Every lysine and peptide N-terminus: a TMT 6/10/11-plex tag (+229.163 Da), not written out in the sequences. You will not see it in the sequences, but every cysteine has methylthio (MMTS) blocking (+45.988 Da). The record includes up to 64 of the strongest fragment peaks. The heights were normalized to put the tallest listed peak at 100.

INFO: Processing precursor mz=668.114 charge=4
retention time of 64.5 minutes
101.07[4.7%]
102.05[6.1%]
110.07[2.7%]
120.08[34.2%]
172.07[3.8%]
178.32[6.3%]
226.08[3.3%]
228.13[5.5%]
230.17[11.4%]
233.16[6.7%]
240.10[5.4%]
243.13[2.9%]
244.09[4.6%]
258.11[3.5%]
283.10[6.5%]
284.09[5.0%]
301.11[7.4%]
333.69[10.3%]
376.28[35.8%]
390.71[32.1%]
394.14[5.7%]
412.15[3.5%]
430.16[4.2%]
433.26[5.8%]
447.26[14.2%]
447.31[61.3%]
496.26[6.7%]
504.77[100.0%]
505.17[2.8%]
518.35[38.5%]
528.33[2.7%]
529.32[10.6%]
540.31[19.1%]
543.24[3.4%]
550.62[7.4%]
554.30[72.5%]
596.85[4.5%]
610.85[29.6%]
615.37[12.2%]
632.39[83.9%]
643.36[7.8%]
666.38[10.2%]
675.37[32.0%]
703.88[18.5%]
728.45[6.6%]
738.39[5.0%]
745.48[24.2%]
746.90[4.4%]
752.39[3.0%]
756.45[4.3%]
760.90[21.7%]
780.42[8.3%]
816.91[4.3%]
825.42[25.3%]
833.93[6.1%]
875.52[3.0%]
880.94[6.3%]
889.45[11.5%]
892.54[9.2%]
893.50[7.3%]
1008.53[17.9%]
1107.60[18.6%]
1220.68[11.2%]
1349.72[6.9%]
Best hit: LGEHNIDVLEGNEQFINAAK
Conf.: 0.99
Alternatives: none
Modifications: only the fixed ones | Elemental formula: C112[13C]8H191N29[15N]2O37 | Bonds covered: 17 of 19 | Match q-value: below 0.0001 | Source protein: Trypsin (P00761) | Position in protein: 58-77 | Measured neutral mass: 2668.427 Da
Peak annotations:
b7^2+ 504.77
y4 632.39
b8^2+ 554.30
y2 447.31
y3 518.35
y1 376.28
Imm-F 120.08
b5^2+ 390.71
b10^2+ 675.37
b9^2+ 610.85
b13^2+ 825.42
y5 745.48
b12^2+ 760.90
b8 1107.60
b11^2+ 703.88
b7 1008.53
b6^2+ 447.26
y4-NH3 615.37
b14^2+ 889.45
whole tag 230.17
b9 1220.68
b3 529.32
b4^2+ 333.69
b4 666.38
y6 892.54
b5 780.42
internal EGN 301.11
b6 893.50
b10 1349.72
b7-NH3^2+ 496.26
y5-NH3 728.45
internal EGN-H2O 283.10
b14-NH3^2+ 880.94
Imm-E 102.05
internal NI 228.13
internal EQ-H2O 240.10
Imm-Q 101.07
internal NE 244.09
b13-NH3^2+ 816.91
internal EGNE 430.16
internal GN 172.07
internal EQ 258.11
internal NE-H2O 226.08
y6-NH3 875.52
b12-NH3^2+ 752.39
internal LE 243.13
Imm-H 110.07

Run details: The sample was prepared from Mus musculus. Cleavage enzyme: trypsin. Measured on Orbitrap Fusion Lumos.